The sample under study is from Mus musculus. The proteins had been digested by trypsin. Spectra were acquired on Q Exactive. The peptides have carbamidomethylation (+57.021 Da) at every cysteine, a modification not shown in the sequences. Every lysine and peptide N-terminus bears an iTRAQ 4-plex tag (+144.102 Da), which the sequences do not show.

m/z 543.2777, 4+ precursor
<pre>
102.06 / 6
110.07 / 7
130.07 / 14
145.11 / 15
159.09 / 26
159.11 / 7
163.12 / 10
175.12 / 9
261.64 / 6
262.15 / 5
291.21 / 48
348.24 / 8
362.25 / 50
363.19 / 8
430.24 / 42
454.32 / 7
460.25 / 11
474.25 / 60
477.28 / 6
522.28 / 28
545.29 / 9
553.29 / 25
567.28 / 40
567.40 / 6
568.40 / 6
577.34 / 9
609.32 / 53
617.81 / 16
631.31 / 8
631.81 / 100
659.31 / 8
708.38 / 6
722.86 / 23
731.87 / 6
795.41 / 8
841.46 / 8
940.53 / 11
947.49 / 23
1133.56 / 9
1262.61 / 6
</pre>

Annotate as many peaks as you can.
102.06 imm(E) | 145.11 cleaved tag | 159.09 imm(W) | 261.64 y_3 2+ | 291.21 y_1 | 362.25 y_2 | 474.25 b_6 2+ | 522.28 y_3 | 567.28 b_7 2+ | 577.34 b_2 | 609.32 y_4 | 631.81 b_8 2+ | 708.38 y_5 | 722.86 b_10-H2O 2+ | 731.87 b_10 2+ | 795.41 y_6 | 947.49 b_6 | 1133.56 b_7 | 1262.61 b_8

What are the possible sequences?
CKPSGEWEISVSCAK
Estimated confidence: secure, 99%
Also possible: n/a

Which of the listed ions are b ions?
b2, b6, b7, b8 and b10.

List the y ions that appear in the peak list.
y1, y2, y3, y4, y5 and y6.

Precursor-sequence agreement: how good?
-4.9 ppm, based on a calculated m/z of 543.2804.

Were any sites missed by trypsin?
No missed sites.